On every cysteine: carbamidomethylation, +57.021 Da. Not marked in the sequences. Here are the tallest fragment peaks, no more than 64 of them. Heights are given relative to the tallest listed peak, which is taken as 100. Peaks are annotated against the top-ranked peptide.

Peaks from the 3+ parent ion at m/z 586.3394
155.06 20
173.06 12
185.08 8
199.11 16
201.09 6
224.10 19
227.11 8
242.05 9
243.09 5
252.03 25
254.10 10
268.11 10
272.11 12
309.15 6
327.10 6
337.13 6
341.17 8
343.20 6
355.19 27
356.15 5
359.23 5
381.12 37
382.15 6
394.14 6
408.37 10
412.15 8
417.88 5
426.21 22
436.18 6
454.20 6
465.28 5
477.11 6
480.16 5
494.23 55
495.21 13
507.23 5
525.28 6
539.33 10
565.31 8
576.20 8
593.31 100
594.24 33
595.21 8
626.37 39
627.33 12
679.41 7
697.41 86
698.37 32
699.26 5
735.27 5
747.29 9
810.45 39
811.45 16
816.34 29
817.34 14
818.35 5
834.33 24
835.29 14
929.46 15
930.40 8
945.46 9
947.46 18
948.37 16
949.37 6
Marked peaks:
m/z 155.06: y1 +K[+8.0142]
m/z 268.11: y2 +L
m/z 355.19: y3 +S
m/z 426.21: y4 +A
m/z 539.33: y5 +I
m/z 626.37: y6 +S
m/z 697.41: y7 +A
m/z 810.45: y8 +I
m/z 252.03: b2 +NH
m/z 381.12: b3 +E
m/z 494.23: b4 +I
m/z 593.31: b5 +V
m/z 747.29: b7 +PG
m/z 834.33: b8 +S
m/z 417.88: b8 2+
m/z 947.46: b9 +L
m/z 679.41: y7-H2O
m/z 525.28: y11-H2O 2+
m/z 477.11: b4-NH3
m/z 576.20: b5-NH3
m/z 816.34: b8-H2O
m/z 929.46: b9-H2O
m/z 465.28: b9-H2O 2+
m/z 224.10: a2
m/z 565.31: a5
m/z 356.15: y3 iso1
m/z 382.15: b3 iso1
m/z 495.21: b4 iso1
m/z 594.24: b5 iso1
m/z 627.33: y6 iso1
m/z 698.37: y7 iso1
m/z 811.45: y8 iso1
m/z 817.34: b8-H2O iso1
m/z 835.29: b8 iso1
Possible identities:
- NHEIVPGSLIASIASLK[+8.0142] (confidence 0.99)
Modifications: a heavy SILAC label on K17; Bond coverage: 14 of 16; Species: Homo sapiens; Residues whose order the peaks leave open: N1-H2, P6-G7

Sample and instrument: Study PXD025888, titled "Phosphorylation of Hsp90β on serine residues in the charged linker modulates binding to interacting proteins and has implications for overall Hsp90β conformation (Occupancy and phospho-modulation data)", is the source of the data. Material from Homo sapiens was analysed. Instrument | Orbitrap Fusion. The fragment scans are low resolution (about ±0.5 m/z).